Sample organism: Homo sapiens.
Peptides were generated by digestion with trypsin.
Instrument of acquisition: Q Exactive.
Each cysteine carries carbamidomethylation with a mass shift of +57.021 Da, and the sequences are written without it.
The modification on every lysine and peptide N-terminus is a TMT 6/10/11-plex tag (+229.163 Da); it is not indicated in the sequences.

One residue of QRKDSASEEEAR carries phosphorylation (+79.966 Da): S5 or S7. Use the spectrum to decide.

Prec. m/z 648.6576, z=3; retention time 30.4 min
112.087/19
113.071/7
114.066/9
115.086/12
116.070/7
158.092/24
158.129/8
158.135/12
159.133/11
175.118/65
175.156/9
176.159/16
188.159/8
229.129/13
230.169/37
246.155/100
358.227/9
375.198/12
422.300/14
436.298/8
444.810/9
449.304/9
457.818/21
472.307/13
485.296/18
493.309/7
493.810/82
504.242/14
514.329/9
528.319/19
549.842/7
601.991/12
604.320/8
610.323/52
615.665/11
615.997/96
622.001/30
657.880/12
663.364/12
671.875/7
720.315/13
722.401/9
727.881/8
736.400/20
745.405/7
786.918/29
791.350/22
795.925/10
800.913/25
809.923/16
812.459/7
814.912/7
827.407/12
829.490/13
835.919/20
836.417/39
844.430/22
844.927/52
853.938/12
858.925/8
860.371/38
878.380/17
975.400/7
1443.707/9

Site assignment: S5 (QRKDS[+79.9663]ASEEEAR). For y6 at 720.315 and y7 at 791.350, S5 gives a match and placement on S7 gives none.

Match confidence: firm, 99%
Peaks accounted for: 246.155 y2; 615.997 precursor-H3PO4(3+); 493.810 b4(2+); 175.118 y1; 860.371 y8-H3PO4; 230.169 cleaved tag; 800.913 b10-H3PO4(2+); 158.092 y1-NH3; 791.350 y7; 736.400 b9-H3PO4(2+); 528.319 b5-H3PO4(2+); 112.087 immonium R-NH3; 485.296 b4-NH3(2+); 504.242 y4; 720.315 y6; 229.129 y2-NH3; 375.198 y3; 514.329 b2; 358.227 b1; 604.320 b6-NH3(2+); 436.298 b3(2+); 671.875 b8-H3PO4(2+); 975.400 y9-H3PO4